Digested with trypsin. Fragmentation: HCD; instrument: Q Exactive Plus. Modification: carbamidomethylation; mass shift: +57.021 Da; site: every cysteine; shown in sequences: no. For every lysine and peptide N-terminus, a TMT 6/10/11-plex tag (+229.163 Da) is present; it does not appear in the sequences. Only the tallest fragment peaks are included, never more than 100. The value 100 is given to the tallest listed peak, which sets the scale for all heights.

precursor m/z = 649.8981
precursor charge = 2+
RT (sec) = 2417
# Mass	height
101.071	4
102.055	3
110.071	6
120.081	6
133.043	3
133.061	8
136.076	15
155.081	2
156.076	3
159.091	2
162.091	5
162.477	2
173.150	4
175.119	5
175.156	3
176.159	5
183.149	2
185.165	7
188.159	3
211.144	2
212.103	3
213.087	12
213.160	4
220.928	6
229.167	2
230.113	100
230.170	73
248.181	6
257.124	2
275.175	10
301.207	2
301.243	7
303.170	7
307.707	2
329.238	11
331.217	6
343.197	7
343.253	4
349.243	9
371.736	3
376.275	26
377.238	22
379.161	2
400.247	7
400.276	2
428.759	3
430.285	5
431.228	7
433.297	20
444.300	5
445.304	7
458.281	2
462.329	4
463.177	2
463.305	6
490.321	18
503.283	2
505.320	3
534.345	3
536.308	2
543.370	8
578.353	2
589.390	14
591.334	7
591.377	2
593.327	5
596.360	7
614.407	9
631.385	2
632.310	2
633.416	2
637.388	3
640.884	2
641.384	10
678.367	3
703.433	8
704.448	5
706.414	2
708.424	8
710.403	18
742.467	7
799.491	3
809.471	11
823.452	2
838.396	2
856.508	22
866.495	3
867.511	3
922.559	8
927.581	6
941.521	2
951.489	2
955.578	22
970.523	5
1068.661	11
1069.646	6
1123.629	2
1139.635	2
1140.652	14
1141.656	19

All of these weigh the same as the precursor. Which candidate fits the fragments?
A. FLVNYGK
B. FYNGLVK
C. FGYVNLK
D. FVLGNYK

Option A, FLVNYGK. Series b and y, matched ions: 11 for A, 3 for B, 3 for C and 5 for D.

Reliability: 99%
Annotated peaks:
y1 376.275
y2 433.297
y3 596.360
y4 710.403
y5 809.471
y6 922.559
b1 377.238
b2 490.321
b3 589.390
b4 703.433
b5 866.495
y3-H2O 578.353
a1 349.243
a2 462.329
prec-NH3++ 641.384
imm. F 120.081
imm. Y 136.076
whole tag 230.170